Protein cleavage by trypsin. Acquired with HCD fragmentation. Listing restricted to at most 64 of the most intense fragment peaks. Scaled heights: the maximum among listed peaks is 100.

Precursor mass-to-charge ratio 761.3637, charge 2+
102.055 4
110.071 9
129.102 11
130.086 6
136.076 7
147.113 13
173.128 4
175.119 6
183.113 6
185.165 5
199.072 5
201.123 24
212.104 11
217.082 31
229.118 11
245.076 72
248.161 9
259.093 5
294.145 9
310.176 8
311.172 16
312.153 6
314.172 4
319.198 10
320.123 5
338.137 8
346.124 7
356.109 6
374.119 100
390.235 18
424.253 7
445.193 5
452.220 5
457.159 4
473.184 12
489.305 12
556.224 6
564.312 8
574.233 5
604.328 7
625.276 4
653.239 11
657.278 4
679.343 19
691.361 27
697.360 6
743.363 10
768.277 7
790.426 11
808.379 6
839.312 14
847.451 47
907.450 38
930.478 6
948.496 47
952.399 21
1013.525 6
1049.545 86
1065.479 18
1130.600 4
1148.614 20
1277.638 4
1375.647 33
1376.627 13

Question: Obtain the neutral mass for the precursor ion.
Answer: 1520.713 Da, i.e. (m/z − 1.00728) × 2.

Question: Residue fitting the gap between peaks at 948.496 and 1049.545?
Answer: The gap comes to 101.049. The residue that fits is threonine (T), residue mass 101.048.

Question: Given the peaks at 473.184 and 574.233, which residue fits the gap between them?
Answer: The gap equals 101.049 and corresponds to threonine (T), which has a residue mass of 101.048.

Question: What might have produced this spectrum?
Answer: DEEVTTGVSDVAATK
Estimated confidence: confident
Other candidates: none in contention

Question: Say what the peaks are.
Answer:
b3 374.119
y11 1049.545
b2 245.076
y9 847.451
y10 948.496
a2 217.082
y7 691.361
internal VT 201.123
y12 1148.614
y4 390.235
y1 147.113
b4 473.184
y5 489.305
y8 790.426
internal EV 229.118
y1-H2O 129.102
y3 319.198
y2 248.161
y6 604.328
a3 346.124
y1-NH3 130.086
internal VT-H2O 183.113
y10-H2O 930.478
b5-H2O 556.224
b3-H2O 356.109
internal EE 259.093
b5 574.233
a4 445.193
imm(E) 102.055
b6-H2O 657.278
internal VT-CO 173.128
y12-H2O 1130.600
y13 1277.638

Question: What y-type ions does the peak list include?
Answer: y1, y2, y3, y4, y5, y6, y7, y8, y9, y10, y11, y12 and y13.

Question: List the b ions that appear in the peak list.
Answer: b2, b3, b4 and b5.